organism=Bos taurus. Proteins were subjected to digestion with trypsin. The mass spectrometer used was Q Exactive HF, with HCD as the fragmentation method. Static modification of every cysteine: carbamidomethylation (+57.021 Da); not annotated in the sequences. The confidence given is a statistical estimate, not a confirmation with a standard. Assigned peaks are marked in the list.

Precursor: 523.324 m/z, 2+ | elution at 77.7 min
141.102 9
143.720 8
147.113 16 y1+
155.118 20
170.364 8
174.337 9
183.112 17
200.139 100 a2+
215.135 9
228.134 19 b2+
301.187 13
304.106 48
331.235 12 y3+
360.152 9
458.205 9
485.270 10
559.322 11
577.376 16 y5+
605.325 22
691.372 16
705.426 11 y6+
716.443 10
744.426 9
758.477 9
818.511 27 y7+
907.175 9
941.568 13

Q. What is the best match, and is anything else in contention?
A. {"NILQFVAIK": "high, 99%"}

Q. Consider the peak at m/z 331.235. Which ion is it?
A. m/z 331.235 is labelled y3+, which refers to the last 3 residues (AIK), charge 1+.

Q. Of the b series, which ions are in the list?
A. b2.

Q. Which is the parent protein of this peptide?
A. Nudix hydrolase 9 (NUDT9, F6RY34), residues 195 to 203.

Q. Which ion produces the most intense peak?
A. At m/z 200.139: a2+, corresponding to the first 2 residues (NI), charge 1+, minus CO.